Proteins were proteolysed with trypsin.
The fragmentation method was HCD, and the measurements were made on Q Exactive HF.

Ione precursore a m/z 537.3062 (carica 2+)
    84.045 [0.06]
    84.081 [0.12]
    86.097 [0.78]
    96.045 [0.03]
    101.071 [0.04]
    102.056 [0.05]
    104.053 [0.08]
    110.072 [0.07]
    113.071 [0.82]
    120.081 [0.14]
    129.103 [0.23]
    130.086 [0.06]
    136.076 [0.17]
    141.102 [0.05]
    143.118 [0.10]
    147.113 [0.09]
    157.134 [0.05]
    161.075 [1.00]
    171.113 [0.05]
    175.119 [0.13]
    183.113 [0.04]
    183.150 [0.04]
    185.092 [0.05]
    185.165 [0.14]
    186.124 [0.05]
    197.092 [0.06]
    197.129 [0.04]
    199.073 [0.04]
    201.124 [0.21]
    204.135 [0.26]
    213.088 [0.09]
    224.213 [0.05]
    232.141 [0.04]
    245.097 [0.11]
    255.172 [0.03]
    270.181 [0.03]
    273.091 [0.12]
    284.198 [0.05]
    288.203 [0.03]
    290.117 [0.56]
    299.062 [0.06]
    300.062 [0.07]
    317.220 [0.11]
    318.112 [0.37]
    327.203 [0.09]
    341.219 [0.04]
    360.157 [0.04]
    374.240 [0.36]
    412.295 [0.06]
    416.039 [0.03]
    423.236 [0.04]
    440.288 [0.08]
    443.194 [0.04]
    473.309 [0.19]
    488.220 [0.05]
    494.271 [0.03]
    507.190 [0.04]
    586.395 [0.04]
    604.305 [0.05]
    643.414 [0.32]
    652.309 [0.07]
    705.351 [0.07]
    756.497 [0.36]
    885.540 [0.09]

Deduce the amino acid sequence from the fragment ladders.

The precursor ion at m/z 537.3062 carries charge 2+, so its neutral mass is 1072.598 Da.

In the y series, reading runs from the C-terminus and begins at water plus a proton (19.018):
y1 147.113: +128.095 = K
y2 204.135: +57.022 = G
y3 317.220: +113.085 = L/I
y4 374.240: +57.020 = G
y5 473.309: +99.069 = V
y6 586.395: +113.086 = L/I
y7 643.414: +57.019 = G
y8 756.497: +113.083 = L/I
y9 885.540: +129.043 = E
Delta mass, final y ion to intact peptide (MH+): 188.07 = M with the terminal +57.02

Reading the b ions from the N-terminus, with a proton (1.007) as the start:
b2 318.112: +317.105 = perhaps M + W (order unknown)
b4 488.220: +170.108 = perhaps A + V, or G + L/I (order unknown)

Matched to [+57.0215]-MELGLVGLGK, 1072.595 Da calc. These steps cannot tell L from I.

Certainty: 0.85
Next best: M[+57.0215]ELGLVGLGK (confidence 0.05)
Fragment matches under the best match: immonium E-H2O = 84.045, immonium K-NH3 = 84.081, immonium L/I = 86.097, immonium E = 102.056, immonium M = 104.053, y1-H2O = 129.103, y1-NH3 = 130.086, internal LG-CO = 143.118, y1 = 147.113, a1 = 161.075, internal LG = 171.113, y2-H2O = 186.124, y2 = 204.135, internal GLV = 270.181, internal LGL = 284.198, a2 = 290.117, y3 = 317.220, b2 = 318.112, internal GLVG = 327.203, y4 = 374.240, y5 = 473.309, b4 = 488.220, y6 = 586.395, y7 = 643.414, y8 = 756.497, y9 = 885.540